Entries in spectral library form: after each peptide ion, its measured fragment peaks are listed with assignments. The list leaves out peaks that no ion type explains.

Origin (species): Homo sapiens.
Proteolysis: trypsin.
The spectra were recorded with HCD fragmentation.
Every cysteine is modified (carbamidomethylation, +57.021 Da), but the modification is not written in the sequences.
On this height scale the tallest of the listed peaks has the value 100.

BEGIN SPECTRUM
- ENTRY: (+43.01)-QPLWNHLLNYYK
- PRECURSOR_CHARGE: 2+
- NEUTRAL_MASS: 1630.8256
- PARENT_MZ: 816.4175
101.0710 <7> = imm Q | 129.1018 <7> = y1-H2O | 130.0859 <6> = y1-NH3 | 136.0753 <36> = imm Y | 144.0762 <7> = a1 |
147.1124 <14> = y1 | 159.0909 <11> = imm W | 172.0712 <30> = b1 | 183.1486 <12> = int. PL-CO | 211.1433 <11> = int. PL |
228.1337 <4> = int. LN | 252.0969 <2> = b2-NH3 | 269.1239 <11> = b2 | 310.1747 <17> = y2 | 354.2122 <2> = a3 |
382.2072 <5> = b3 | 391.1962 <5> = int. LNY | 397.2237 <2> = int. PLW | 473.2380 <6> = y3 | 511.2650 <4> = int. PLWN |
587.2801 <8> = y4 | 625.8169 <7> = y9++ | 700.3640 <8> = y5 | 722.3734 <4> = y11-NH3++ | 730.8854 <100> = y11++ |
807.9030 <21> = p-NH3++ | 813.4459 <7> = y6 | 950.5036 <8> = y7 | 1064.5476 <16> = y8 | 1250.6278 <12> = y9 |
1460.7681 <9> = y11
END SPECTRUM
Match confidence: near certain, 99%

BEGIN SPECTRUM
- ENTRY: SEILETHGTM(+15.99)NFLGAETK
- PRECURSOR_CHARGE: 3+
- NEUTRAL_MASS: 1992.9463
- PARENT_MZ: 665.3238
147.1136 <10> = y1 | 189.0870 <69> = a2 | 199.1812 <10> = int. IL-CO | 217.0820 <100> = b2 | 227.1759 <7> = int. IL |
230.1510 <7> = y2-H2O | 239.1141 <11> = int. TH | 248.1607 <34> = y2 | 330.1657 <23> = b3 | 359.1942 <8> = y3-H2O |
377.2055 <6> = y3 | 448.2416 <8> = y4 | 505.2626 <45> = y5 | 618.3462 <26> = y6 | 661.3128 <10> = y12++ |
661.8157 <15> = y12++ iso1 | 711.8435 <13> = y13++ | 712.3439 <17> = y13++ iso1 | 765.4109 <9> = y7 | 767.3608 <9> = y14-H2O++ |
767.8595 <13> = y14-H2O++ iso1 | 792.3931 <9> = b7-H2O | 800.9025 <4> = y15-CH4SO++ | 824.3945 <6> = y15-NH3++ | 832.8989 <15> = y15++ |
879.4545 <7> = y8 | 880.9411 <7> = y16-NH3++ | 889.4427 <9> = y16++ | 1120.5665 <10> = y11-CH4SO | 1184.5596 <18> = y11 |
1185.5692 <19> = y11 iso1
END SPECTRUM
Match confidence: near certain, 99%